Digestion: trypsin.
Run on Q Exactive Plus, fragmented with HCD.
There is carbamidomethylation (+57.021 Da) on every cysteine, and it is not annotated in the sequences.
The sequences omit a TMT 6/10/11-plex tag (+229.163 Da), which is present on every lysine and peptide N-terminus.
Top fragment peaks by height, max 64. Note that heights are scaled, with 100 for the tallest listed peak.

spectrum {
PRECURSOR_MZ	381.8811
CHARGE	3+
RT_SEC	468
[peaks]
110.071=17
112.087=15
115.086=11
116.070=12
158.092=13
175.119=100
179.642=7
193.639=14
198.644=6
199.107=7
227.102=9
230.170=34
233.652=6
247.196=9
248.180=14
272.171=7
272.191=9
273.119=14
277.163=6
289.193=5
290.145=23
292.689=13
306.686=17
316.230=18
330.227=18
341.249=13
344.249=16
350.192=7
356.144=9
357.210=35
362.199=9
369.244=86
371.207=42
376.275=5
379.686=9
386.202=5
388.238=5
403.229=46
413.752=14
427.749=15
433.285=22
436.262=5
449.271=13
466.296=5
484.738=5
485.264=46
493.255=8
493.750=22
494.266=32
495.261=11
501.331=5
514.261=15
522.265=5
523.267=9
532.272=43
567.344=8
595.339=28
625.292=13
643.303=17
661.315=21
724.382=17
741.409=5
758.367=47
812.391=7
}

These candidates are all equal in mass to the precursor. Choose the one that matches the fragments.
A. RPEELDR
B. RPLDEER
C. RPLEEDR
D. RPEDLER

A, sequence RPEELDR. Matched b and y ions stand at 13 for A, 6 for B, 8 for C and 8 for D.

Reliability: 0.99
Interpreted peaks:
175.119 y1
290.145 y2
403.229 y3
532.272 y4
661.315 y5
758.367 y6
379.686 y6++
193.639 b1++
306.686 b3++
741.409 b4
371.207 b4++
427.749 b5++
485.264 b6++
158.092 y1-NH3
273.119 y2-NH3
386.202 y3-NH3
514.261 y4-H2O
643.303 y5-H2O
466.296 b2-NH3
233.652 b2-NH3++
595.339 b3-NH3
724.382 b4-NH3
362.199 b4-H2O++
199.107 int PE-CO
227.102 int PE
356.144 int PEE
112.087 immonium R-NH3
230.170 whole tag